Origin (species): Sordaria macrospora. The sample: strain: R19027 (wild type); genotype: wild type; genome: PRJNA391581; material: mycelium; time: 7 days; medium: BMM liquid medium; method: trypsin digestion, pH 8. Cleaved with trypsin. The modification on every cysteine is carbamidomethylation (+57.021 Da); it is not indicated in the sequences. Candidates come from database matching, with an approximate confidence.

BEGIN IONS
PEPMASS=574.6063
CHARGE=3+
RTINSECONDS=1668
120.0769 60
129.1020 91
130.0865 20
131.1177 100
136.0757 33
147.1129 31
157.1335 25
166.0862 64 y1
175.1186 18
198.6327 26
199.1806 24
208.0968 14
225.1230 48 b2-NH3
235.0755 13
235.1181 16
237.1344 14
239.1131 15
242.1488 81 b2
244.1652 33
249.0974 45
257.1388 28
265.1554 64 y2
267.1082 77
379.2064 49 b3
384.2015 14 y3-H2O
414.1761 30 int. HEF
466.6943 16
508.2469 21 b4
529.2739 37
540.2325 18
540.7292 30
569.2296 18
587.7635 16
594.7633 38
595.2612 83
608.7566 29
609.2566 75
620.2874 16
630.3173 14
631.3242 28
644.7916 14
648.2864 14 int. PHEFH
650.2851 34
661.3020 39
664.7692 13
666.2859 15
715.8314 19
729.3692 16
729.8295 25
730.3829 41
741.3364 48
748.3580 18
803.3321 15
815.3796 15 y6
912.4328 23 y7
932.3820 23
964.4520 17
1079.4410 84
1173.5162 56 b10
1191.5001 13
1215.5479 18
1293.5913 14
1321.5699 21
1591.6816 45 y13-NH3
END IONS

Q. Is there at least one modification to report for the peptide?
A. Modifications to report: none.

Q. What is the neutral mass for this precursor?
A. From (m/z − 1.00728) × 3 we get 1720.797 Da.

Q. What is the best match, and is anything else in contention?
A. LQHESQSPHEFHVF
Estimated probability: 99%

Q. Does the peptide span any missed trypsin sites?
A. It has none.

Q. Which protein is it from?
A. Uncharacterized protein (SMACR_04617, A0A8S9A4F5), residues 97 to 110.

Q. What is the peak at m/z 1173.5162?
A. For m/z 1173.5162, the assignment is b10: the first 10 residues (LQHESQSPHE), charge 1+.

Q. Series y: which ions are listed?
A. y1, y2, y6 and y7.